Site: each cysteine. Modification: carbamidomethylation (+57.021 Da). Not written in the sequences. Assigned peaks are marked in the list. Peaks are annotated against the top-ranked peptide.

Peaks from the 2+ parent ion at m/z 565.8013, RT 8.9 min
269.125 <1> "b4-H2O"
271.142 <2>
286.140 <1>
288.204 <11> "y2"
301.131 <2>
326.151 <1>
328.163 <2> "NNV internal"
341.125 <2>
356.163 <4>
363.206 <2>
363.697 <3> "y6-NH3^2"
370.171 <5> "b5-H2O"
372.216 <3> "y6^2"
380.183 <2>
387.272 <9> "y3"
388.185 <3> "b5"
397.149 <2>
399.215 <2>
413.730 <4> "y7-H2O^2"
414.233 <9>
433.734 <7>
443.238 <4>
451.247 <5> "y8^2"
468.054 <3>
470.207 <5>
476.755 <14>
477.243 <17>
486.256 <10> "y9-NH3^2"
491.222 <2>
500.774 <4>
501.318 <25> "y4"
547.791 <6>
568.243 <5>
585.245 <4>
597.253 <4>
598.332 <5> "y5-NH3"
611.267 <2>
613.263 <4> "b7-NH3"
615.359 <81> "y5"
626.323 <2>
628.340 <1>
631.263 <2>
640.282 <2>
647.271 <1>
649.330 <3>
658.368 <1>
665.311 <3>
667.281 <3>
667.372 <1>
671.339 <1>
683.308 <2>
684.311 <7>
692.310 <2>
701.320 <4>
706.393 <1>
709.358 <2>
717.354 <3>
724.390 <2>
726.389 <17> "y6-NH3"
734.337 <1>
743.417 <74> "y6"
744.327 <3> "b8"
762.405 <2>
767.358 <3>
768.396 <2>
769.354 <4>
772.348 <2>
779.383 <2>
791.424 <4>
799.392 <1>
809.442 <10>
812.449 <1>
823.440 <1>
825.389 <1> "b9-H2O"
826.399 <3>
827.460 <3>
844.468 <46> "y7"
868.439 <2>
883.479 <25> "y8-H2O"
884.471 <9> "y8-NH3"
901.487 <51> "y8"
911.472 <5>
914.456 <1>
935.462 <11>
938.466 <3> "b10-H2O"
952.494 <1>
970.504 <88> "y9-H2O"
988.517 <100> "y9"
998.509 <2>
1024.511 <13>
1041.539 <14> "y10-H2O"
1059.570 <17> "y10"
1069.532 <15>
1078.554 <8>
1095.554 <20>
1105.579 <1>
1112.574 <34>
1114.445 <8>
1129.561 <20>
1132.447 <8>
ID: AASGTQNNVLR
How sure: 0.99
Could also be: nothing close
Molecular formula: C45H79N17O17; Backbone bonds with an ion: 9 of 10; From protein: Complement component C7 (C7, P10643); Species: Homo sapiens; Neutral mass: 1129.588 Da

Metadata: This one is from Homo sapiens. The study asks which factors drive structural valve deterioration of bioprosthetic heart valves fixed with ethylene glycol diglycidyl ether (EGDE) instead of glutaraldehyde. Proteomes of EGDE-treated bioprosthetic valves explanted because of structural valve deterioration were compared with native aortic valves excised for calcific aortic valve disease. Proteins were cut into peptides with trypsin. The experiment used maXis as its mass spectrometer.